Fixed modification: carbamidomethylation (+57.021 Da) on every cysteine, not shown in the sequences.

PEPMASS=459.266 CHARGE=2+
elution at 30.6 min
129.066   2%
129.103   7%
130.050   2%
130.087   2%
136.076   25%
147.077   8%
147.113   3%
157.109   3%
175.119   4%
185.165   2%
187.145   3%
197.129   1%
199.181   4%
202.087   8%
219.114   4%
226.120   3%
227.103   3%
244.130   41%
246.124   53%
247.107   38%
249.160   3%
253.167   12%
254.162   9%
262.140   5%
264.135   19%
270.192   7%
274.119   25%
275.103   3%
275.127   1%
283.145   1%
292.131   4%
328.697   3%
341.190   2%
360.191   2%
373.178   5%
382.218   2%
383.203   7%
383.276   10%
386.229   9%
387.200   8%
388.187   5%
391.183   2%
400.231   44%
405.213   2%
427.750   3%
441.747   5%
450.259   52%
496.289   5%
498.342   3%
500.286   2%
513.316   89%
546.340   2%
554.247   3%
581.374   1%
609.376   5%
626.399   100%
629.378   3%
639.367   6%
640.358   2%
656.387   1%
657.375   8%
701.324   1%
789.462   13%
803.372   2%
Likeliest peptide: QYLLRPQ
Posterior probability: 0.99
Formula: C42H68N12O11 | Calculated monoisotopic mass: 916.5131 Da | Matched intensity: 73% | From protein: Gamma-crystallin C (CRYGC, P07315) | Species: Homo sapiens | Precursor neutral mass: 916.517 Da | Peptide ends: one end was not made by the enzyme | Residues whose order the peaks leave open: none
Labelled peaks:
y1-H2O: 129.066
y1-NH3: 130.050
imm Y: 136.076
y1: 147.077
y2-H2O: 226.120
y2-NH3: 227.103
y2: 244.130
internal RP: 254.162
a2: 264.135
internal LR: 270.192
b2-H2O: 274.119
b2-NH3: 275.103
b2: 292.131
b5-H2O++: 328.697
y3-H2O: 382.218
y3-NH3: 383.203
internal LLR: 383.276
b6++: 386.229
b3-H2O: 387.200
b3-NH3: 388.187
y3: 400.231
b3: 405.213
precursor-H2O++: 450.259
y4-NH3: 496.289
b4-H2O: 500.286
y4: 513.316
internal YLLR: 546.340
y5-NH3: 609.376
y5: 626.399
b5-H2O: 656.387
b5-NH3: 657.375
y6: 789.462

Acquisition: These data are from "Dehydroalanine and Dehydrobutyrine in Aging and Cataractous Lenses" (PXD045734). The sample is from Homo sapiens. Sample conditions: material: lens fiber cells; extract: urea-insoluble fraction; lens region: outer nucleus. Proteins were proteolysed with trypsin. Instrument: Q Exactive (fragmentation by HCD).